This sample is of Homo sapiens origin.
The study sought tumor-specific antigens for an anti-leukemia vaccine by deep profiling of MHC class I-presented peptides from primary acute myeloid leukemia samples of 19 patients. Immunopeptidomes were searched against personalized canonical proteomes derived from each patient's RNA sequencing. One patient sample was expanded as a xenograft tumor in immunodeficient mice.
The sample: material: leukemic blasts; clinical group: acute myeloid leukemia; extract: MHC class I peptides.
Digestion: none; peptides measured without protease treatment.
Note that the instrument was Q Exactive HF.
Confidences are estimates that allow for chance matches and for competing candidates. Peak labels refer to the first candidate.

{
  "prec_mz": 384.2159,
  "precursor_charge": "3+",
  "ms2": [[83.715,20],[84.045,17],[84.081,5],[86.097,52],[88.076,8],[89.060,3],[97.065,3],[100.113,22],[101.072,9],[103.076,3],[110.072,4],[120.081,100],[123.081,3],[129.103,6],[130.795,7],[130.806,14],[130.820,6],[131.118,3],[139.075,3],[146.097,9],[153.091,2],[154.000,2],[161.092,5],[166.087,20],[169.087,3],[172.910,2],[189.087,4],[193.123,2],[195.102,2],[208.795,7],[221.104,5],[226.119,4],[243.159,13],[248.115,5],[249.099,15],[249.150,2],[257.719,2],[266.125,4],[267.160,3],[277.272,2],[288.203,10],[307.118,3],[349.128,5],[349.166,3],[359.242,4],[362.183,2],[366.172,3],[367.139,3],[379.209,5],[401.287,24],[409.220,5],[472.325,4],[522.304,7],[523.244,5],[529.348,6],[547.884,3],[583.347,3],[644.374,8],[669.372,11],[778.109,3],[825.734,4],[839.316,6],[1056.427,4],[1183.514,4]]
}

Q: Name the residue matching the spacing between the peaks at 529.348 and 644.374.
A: Taking the difference yields 115.026, in agreement with aspartate (D), residue mass 115.027.

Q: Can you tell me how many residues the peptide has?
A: Its length is 10 residues.

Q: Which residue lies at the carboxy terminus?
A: Leucine or isoleucine, symbol L/I.

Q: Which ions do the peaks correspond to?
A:
288.203	y2 +RL
401.287	y3 +L
472.325	y4 +A
529.348	y5 +G
644.374	y6 +D
266.125	b2 +QH
379.209	b3 +I
248.115	b2-18
249.099	b2-17
362.183	b3-17
101.072	a1
84.045	immonium Q-17
86.097	immonium L/I
110.072	immonium H

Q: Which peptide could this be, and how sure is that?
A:
1. QHIQDGALRL 99%

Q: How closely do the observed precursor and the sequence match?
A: From the calculated m/z, 384.2158, an error of +0.4 ppm follows.